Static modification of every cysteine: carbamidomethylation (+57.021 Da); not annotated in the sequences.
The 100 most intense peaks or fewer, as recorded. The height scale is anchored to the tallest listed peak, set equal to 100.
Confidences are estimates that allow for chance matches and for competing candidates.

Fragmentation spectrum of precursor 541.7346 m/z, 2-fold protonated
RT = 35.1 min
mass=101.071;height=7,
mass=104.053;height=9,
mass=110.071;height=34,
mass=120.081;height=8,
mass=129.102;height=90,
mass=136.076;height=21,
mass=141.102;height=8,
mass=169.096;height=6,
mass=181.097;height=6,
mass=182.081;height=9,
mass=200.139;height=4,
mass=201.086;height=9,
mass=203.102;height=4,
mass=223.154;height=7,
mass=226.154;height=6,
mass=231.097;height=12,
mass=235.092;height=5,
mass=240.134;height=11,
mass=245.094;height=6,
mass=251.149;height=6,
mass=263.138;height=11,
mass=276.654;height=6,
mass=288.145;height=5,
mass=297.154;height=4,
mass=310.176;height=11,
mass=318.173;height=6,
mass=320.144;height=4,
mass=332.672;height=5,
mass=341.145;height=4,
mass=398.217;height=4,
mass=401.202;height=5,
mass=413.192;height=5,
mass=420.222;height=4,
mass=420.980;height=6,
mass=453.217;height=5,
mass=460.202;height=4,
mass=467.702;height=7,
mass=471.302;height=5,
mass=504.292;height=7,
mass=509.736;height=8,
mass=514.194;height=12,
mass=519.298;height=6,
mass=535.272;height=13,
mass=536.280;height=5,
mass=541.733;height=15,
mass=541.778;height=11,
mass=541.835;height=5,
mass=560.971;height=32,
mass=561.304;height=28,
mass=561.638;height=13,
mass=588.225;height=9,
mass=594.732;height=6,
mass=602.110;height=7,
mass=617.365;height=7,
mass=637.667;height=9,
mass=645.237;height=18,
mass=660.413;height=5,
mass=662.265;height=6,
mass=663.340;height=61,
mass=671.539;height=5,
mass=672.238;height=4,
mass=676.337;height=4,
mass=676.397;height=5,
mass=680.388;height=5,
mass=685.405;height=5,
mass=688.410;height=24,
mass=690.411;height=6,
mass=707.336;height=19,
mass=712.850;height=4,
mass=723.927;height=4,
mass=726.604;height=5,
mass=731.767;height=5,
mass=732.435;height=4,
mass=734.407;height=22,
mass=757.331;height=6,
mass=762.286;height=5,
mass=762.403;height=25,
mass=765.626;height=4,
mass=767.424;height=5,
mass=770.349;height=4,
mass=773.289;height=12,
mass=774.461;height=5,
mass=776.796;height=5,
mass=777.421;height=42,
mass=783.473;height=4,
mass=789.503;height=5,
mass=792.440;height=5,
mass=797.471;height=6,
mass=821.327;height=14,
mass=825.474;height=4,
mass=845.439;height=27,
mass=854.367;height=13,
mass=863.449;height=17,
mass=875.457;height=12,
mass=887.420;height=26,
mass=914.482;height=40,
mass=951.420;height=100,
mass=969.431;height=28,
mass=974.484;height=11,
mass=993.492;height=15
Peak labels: 101.071 -> Imm-Q | 104.053 -> Imm-M | 136.076 -> Imm-Y | 182.081 -> y1 | 310.176 -> y2 | 420.222 -> y3-H2O | 467.702 -> y8-NH3^2 | 509.736 -> precursor-CH4SO^2 | 541.733 -> precursor^2 | 645.237 -> b6 | 707.336 -> y6 | 773.289 -> b7 | 854.367 -> y7 | 887.420 -> y8-CH4SO | 951.420 -> y8
Rank 1: MPM[Oxidation]GPDQKY
Assignment confidence: confident
Mods: oxidation on M3
Theoretical neutral mass: 1081.4573 Da
Precursor mass error: -2.4 ppm
Explained intensity: 23%
Cleavages seen: 6 of 8
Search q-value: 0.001
Protein: Nuclear receptor coactivator 3 (NCOA3, Q9Y6Q9)
Neutral mass: 1081.455 Da

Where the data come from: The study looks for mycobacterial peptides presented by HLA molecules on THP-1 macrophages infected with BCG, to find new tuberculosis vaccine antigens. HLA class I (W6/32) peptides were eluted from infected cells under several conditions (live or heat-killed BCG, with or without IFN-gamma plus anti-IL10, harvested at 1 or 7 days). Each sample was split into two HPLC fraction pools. Experimental condition: organism: Homo sapiens infected with Mycobacterium bovis BCG; strain: THP-1; material: macrophage-like cells (PMA-differentiated); treatment: infection with BCG-GFP; extract: HLA class I-bound peptides (W6/32 immunoprecipitation); fraction: pooled even HPLC fractions. Digestion enzyme: none used. Instrument used: Orbitrap Fusion Lumos.